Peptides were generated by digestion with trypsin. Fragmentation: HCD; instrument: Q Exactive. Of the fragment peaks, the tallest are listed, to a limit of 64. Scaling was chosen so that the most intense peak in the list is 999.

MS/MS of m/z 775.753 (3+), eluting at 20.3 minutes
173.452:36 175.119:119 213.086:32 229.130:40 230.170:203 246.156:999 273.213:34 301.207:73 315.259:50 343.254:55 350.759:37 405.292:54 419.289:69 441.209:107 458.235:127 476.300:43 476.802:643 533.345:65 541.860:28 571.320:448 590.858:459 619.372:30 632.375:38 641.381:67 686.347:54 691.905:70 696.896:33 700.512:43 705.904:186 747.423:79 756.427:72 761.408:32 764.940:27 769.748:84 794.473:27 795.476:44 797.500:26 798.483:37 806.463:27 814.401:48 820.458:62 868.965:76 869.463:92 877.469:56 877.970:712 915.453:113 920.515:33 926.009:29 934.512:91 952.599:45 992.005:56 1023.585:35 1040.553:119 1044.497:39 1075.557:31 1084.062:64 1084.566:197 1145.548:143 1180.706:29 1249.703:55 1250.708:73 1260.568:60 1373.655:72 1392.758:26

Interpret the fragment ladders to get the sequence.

Taking the precursor at m/z 775.753 with its charge of 3+, we get a neutral mass of 2324.237 Da.

Start at 19.018 (water plus a proton) and follow the y series from the C-terminus:
y1 175.119: +156.101 = R
y2 246.156: +71.037 = A
y4 458.235: +212.079 = a gap that could be D + P
y5 571.320: +113.085 = L/I
y6 686.347: +115.027 = D
y7 814.401: +128.054 = Q
y8 915.453: +101.052 = T
y9 1044.497: +129.044 = E
y10 1145.548: +101.051 = T
y11 1260.568: +115.020 = D
y12 1373.655: +113.087 = L/I
Gap between the last y ion and the whole peptide (MH+): 951.59 = an unresolved gap

b fragments, read from the N-terminus, starting with one proton (1.007):
b1 343.254: +342.247 = L/I with the terminal +229.16
b2 700.512: +357.258 = K(+229.16)
b4 952.599: +252.087 = a gap that could be D + H
b6 1180.706: +228.107 = a gap that could be D + L/I, or E + V, or M + P

What the steps support is [TMT6plex]-LK[TMT6plex]<gap 252.087>LDTETQDL<gap 212.079>AR; they leave the rest open. Any L could be I.

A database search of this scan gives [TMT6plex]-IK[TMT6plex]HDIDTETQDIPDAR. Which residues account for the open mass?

HD accounts for the 252.087 gap (calc. 252.086).
PD accounts for the 212.079 gap (calc. 212.080).
Its calculated mass is 2324.238 Da, and the precursor gives 2324.237.

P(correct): 99%
Marked peaks: y2 at 246.156 | b11²⁺ at 877.970 | b4²⁺ at 476.802 | b6²⁺ at 590.858 | y5 at 571.320 | cleaved tag at 230.170 | b8²⁺ at 705.904 | y10 at 1145.548 | y4 at 458.235 | b14²⁺ at 1040.553 | y1 at 175.119 | y8 at 915.453 | y4-NH3 at 441.209 | b11-NH3²⁺ at 869.463 | b12²⁺ at 934.512 | parent-H2O³⁺ at 769.748 | b9-H2O²⁺ at 747.423 | b11-H2O²⁺ at 868.965 | y12 at 1373.655 | b9²⁺ at 756.427 | b3²⁺ at 419.289 | b7²⁺ at 641.381 | b5²⁺ at 533.345 | b10²⁺ at 820.458 | y11 at 1260.568 | y15²⁺ at 992.005 | b1 at 343.254 | y6 at 686.347 | a1 at 315.259 | y7 at 814.401 | b4 at 952.599 | b2 at 700.512 | y2-NH3 at 229.130 | y9 at 1044.497 | b7-H2O²⁺ at 632.375 | b2²⁺ at 350.759 | b8-H2O²⁺ at 696.896 | PD internal at 213.086 | b6 at 1180.706